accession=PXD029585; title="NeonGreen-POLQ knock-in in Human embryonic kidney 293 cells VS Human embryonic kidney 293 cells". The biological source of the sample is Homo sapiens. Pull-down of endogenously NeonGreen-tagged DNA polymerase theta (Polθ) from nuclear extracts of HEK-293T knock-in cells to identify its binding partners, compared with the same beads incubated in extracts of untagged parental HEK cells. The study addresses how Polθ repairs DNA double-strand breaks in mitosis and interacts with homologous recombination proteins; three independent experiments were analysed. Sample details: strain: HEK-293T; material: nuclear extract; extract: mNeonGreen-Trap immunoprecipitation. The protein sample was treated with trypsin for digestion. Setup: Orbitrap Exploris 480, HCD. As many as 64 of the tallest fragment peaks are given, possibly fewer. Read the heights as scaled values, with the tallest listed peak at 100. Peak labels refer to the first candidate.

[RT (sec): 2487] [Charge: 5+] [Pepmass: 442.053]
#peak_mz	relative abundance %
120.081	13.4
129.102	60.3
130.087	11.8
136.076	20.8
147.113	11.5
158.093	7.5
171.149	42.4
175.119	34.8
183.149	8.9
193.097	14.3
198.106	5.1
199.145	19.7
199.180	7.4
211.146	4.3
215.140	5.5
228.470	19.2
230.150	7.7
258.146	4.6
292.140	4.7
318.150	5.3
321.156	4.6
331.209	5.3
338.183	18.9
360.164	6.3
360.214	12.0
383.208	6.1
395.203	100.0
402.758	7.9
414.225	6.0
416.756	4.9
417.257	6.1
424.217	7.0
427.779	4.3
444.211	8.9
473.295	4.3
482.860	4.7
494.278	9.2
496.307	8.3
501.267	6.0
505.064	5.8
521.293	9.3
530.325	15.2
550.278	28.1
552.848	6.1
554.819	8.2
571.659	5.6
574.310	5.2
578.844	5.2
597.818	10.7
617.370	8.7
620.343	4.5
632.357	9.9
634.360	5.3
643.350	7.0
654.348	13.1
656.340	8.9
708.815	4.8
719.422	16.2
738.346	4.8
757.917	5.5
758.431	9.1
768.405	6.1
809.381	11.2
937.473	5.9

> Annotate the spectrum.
[(136.076, "Imm-Y"), (158.093, "y_1-NH3"), (171.149, "a_2"), (175.119, "y_1"), (183.149, "internal PI-CO"), (198.106, "y_3++"), (199.145, "b_2"), (211.146, "internal PI"), (230.150, "internal TK"), (292.140, "internal PGH"), (321.156, "y_2-NH3"), (338.183, "y_2"), (360.214, "b_7++"), (383.208, "y_10+++"), (395.203, "y_3"), (416.756, "b_8++"), (444.211, "internal KAED"), (473.295, "b_9++"), (494.278, "y_4"), (530.325, "b_10++"), (571.659, "b_16+++"), (574.310, "y_10++"), (578.844, "b_11++"), (632.357, "internal PGHIIN"), (654.348, "internal PIKAED"), (719.422, "b_7"), (738.346, "y_6"), (809.381, "y_7"), (937.473, "y_8")]

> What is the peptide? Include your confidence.
VVTKPGHIINPIKAEDVGYR
Chance of being right: 99%

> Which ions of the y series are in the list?
y1, y2, y3, y4, y6, y7, y8 and y10.

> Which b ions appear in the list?
b2, b7, b8, b9, b10, b11 and b16.